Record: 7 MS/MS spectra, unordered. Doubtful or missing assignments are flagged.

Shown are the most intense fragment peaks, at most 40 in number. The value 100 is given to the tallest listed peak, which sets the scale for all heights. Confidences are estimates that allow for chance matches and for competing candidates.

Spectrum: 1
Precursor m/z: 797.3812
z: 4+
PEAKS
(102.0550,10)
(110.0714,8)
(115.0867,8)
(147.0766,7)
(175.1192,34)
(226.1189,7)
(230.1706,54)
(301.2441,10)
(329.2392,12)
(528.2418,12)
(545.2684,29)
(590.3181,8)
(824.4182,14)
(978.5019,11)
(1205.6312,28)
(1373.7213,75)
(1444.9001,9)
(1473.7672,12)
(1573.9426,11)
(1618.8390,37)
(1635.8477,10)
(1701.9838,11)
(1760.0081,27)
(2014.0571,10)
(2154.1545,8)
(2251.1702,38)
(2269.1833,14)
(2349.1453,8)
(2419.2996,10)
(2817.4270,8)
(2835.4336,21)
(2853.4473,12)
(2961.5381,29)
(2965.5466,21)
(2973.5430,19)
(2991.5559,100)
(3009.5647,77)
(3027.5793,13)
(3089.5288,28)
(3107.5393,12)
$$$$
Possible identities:
1. (+229.16)-VC(+57.02)TFSPQRVS(+79.97)PTTSPRPAS(+79.97)PVPGSER	toss-up
2. (+229.16)-VC(+57.02)TFSPQRVSPTTS(+79.97)PRPAS(+79.97)PVPGSER	long shot
3. (+229.16)-VC(+57.02)TFSPQRVS(+79.97)PTTS(+79.97)PRPASPVPGSER	long shot
Assigned peaks under the best match:
* 1373.72 = b10-98
* 230.17 = whole tag
* 175.12 = y1
* 545.27 = y5
* 1205.63 = b8
* 824.42 = b5
* 528.24 = y5-17
* 329.24 = b1
* 978.50 = y10-98
* 301.24 = a1
* 102.06 = immonium E
* 590.32 = b3

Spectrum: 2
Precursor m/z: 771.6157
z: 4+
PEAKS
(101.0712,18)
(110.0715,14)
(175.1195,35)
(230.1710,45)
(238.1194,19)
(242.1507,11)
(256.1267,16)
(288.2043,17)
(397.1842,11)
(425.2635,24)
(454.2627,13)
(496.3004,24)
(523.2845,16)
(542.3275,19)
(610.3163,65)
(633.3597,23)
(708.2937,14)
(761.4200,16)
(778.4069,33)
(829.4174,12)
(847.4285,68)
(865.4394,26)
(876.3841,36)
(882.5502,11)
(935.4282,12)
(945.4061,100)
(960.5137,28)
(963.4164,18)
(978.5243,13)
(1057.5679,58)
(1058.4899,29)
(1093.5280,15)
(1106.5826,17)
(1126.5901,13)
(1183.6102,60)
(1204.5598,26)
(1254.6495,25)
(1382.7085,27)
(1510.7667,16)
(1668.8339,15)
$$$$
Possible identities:
1. (+229.16)-SHSS(+79.97)PASLQLGTGAGAAGS(+79.97)PAQQHAHLR	toss-up
2. (+229.16)-SHS(+79.97)SPASLQLGTGAGAAGS(+79.97)PAQQHAHLR	long shot
3. (+229.16)-S(+79.97)HSSPASLQLGTGAGAAGS(+79.97)PAQQHAHLR	long shot
Assigned peaks under the best match:
* 945.41 = b7-18
* 610.32 = b4-98
* 1183.61 = y11-98
* 1057.57 = y9
* 230.17 = whole tag
* 876.38 = b6
* 175.12 = y1
* 778.41 = b6-98
* 1058.49 = b8-18
* 960.51 = y8
* 1382.71 = y14-98
* 865.44 = b7-98
* 1204.56 = b9
* 1254.65 = y12-98
* 496.30 = y4
* 425.26 = y3
* 633.36 = y5
* 963.42 = b7
* 101.07 = immonium Q
* 1106.58 = b9-98
* 288.20 = y2
* 1510.77 = y16-98
* 761.42 = y6
* 523.28 = b3-18
* 1668.83 = y18-98
* 708.29 = b4
* 110.07 = immonium H
* 454.26 = b2
* 978.52 = b8-98
* 1126.59 = y10-98
* 242.15 = internal LQ

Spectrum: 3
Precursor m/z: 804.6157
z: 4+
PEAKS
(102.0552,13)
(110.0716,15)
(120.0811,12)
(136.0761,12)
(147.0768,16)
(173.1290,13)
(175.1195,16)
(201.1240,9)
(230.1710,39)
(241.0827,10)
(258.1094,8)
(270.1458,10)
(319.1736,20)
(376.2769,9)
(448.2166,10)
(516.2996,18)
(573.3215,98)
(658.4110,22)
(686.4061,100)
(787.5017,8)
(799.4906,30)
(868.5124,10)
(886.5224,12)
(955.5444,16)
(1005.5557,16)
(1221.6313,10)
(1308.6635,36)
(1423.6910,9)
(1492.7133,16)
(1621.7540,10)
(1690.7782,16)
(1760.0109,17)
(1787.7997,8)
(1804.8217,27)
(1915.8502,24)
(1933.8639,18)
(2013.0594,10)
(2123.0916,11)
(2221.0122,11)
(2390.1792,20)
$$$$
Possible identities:
1. (+229.16)-ASQGLLSSIENS(+79.97)ES(+79.97)DSSEAK(+229.16)EEGSR	toss-up
2. (+229.16)-ASQGLLSS(+79.97)IENSES(+79.97)DSSEAK(+229.16)EEGSR	toss-up
Assigned peaks under the best match:
* 686.41 = b5
* 573.32 = b4
* 230.17 = whole tag
* 1308.66 = y10
* 799.49 = b6
* 658.41 = a5
* 319.17 = y3
* 516.30 = b3
* 1492.71 = y12-98
* 955.54 = b8-18
* 175.12 = y1
* 1005.56 = y7
* 173.13 = internal LS-28
* 102.06 = immonium E
* 886.52 = b7
* 448.22 = y4
* 1621.75 = y13-98
* 1221.63 = y9
* 868.51 = b7-18
* 201.12 = internal LS
* 1423.69 = y11

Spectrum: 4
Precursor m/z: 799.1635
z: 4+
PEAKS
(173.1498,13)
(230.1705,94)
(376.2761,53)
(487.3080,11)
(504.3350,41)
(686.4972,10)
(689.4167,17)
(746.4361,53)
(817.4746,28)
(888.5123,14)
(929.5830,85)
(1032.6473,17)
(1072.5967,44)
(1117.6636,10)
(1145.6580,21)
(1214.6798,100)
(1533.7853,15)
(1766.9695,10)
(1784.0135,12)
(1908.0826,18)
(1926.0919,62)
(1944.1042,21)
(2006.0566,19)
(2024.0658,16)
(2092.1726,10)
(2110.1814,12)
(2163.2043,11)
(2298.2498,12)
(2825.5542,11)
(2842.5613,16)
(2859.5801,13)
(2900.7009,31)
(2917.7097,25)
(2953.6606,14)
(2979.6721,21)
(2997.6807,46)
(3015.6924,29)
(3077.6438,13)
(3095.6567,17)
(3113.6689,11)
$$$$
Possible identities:
1. (+229.16)-VK(+229.16)QDSES(+79.97)PK(+229.16)STS(+79.97)PSAAGGQQK(+229.16)	toss-up
2. (+229.16)-VK(+229.16)QDSES(+79.97)PK(+229.16)S(+79.97)TSPSAAGGQQK(+229.16)	long shot
3. (+229.16)-VK(+229.16)QDSES(+79.97)PK(+229.16)ST(+79.97)SPSAAGGQQK(+229.16)	long shot
Assigned peaks under the best match:
* 1214.68 = b7-98
* 230.17 = whole tag
* 929.58 = b4
* 376.28 = y1
* 746.44 = y5
* 1072.60 = y9
* 504.34 = y2
* 817.47 = y6
* 1145.66 = b6
* 689.42 = y4
* 2024.07 = b12-98
* 888.51 = y7
* 1784.01 = y14-98
* 487.31 = y2-17
* 1766.97 = b9
* 686.50 = b2
* 1117.66 = a6

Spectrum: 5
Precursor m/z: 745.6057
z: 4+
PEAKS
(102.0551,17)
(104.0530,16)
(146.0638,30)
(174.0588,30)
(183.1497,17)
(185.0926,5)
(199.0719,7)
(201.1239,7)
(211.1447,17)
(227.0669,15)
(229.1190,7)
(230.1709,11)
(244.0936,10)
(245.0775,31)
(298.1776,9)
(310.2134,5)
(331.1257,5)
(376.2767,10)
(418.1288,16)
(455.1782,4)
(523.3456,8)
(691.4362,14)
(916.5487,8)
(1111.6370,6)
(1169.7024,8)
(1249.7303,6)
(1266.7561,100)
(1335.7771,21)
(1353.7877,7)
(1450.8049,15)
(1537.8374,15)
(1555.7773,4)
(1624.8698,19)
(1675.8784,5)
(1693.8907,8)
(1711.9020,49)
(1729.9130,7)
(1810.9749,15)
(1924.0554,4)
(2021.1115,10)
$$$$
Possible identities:
1. (+42.01)-MEDLDQSPLVSSSDS(+79.97)PPRPQPAFK(+229.16)	toss-up
2. (+42.01)-MEDLDQSPLVSSS(+79.97)DSPPRPQPAFK(+229.16)	long shot
3. (+42.01)-MEDLDQS(+79.97)PLVSSSDSPPRPQPAFK(+229.16)	long shot
4. (+42.01)-MEDLDQSPLVSS(+79.97)SDSPPRPQPAFK(+229.16)	long shot
Assigned peaks under the best match:
* 1266.76 = y9
* 1711.90 = y14-98
* 245.08 = internal ED
* 174.06 = b1
* 146.06 = a1
* 1335.78 = y10-98
* 1624.87 = y13-98
* 211.14 = internal PL
* 183.15 = internal PL-28
* 102.06 = immonium E
* 418.13 = b3
* 104.05 = immonium M
* 1537.84 = y12-98
* 227.07 = internal ED-18
* 1450.80 = y11-98
* 1810.97 = y15-98
* 691.44 = y4
* 230.17 = whole tag
* 244.09 = internal DQ
* 376.28 = y1
* 2021.11 = y17-98
* 298.18 = internal SPL
* 916.55 = y6
* 523.35 = y2
* 1169.70 = y8
* 201.12 = internal DL-28
* 229.12 = internal DL
* 1249.73 = y9-17
* 331.13 = internal DQS
* 185.09 = internal SP
* 310.21 = internal PLV
* 1924.06 = y16-98

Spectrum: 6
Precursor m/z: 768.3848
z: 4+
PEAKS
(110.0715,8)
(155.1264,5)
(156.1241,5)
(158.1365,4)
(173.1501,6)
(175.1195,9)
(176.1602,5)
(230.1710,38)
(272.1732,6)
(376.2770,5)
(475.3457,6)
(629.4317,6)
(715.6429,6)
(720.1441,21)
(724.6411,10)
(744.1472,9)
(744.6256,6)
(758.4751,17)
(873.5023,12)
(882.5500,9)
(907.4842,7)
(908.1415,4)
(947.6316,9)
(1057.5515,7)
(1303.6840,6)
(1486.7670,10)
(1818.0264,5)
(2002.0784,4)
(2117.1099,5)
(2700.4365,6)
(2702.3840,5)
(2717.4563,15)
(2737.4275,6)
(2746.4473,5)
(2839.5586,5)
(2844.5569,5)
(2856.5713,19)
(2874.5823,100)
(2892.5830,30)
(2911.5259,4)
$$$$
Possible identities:
1. (+229.16)-K(+229.16)S(+79.97)SSISEEK(+229.16)GDS(+79.97)DDEK(+229.16)PR	long shot
2. (+229.16)-K(+229.16)SS(+79.97)SISEEK(+229.16)GDS(+79.97)DDEK(+229.16)PR	long shot
3. (+229.16)-K(+229.16)SSS(+79.97)ISEEK(+229.16)GDS(+79.97)DDEK(+229.16)PR	long shot
4. (+229.16)-K(+229.16)SSSIS(+79.97)EEK(+229.16)GDS(+79.97)DDEK(+229.16)PR	long shot
Assigned peaks under the best match:
* 230.17 = whole tag
* 758.48 = y4
* 873.50 = y5
* 175.12 = y1
* 1057.55 = y7-98
* 629.43 = y3
* 272.17 = y2
* 1818.03 = b11-98

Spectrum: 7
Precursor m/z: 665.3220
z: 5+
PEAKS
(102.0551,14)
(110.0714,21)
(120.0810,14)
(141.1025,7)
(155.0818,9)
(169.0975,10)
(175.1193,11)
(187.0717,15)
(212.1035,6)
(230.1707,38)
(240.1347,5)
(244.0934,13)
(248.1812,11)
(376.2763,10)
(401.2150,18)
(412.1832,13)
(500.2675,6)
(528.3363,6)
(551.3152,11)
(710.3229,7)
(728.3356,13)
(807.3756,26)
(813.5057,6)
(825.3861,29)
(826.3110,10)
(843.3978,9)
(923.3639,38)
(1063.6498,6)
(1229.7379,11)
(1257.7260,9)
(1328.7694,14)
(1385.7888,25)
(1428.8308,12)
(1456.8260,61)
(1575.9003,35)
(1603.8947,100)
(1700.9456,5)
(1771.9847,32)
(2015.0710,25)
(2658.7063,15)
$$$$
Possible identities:
1. (+229.16)-AQVLATIHGHAGAFPAAGDAGEGAPGGGSS(+79.97)PER	likely
2. (+229.16)-AQVLATIHGHAGAFPAAGDAGEGAPGGGS(+79.97)SPER	long shot
Assigned peaks under the best match:
* 1603.89 = b14
* 1456.83 = b13
* 923.36 = y9
* 230.17 = whole tag
* 1575.90 = a14
* 1771.98 = b16
* 825.39 = y9-98
* 2015.07 = b19
* 1385.79 = b12
* 110.07 = immonium H
* 401.22 = y3
* 187.07 = internal DA
* 1328.77 = b11
* 120.08 = immonium F
* 102.06 = immonium E
* 728.34 = y8-98
* 244.09 = internal AGD
* 412.18 = internal PAAGD
* 1428.83 = a13
* 1229.74 = a10
* 175.12 = y1
* 169.10 = internal PA
* 826.31 = y8
* 155.08 = internal PG
* 1257.73 = b10
* 141.10 = internal PA-28
* 813.51 = b6
* 528.34 = b3
* 1063.65 = b8
* 212.10 = internal PGG
* 1700.95 = b15
* 240.13 = internal PAA

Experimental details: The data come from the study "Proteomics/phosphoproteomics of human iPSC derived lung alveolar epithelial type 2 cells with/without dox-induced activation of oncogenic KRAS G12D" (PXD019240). Organism: Homo sapiens. The proteins were cleaved with trypsin. Measurements were performed with Q Exactive HF-X as the instrument. Multiply charged fragments may be listed at their singly charged m/z, since the data were charge-deconvoluted.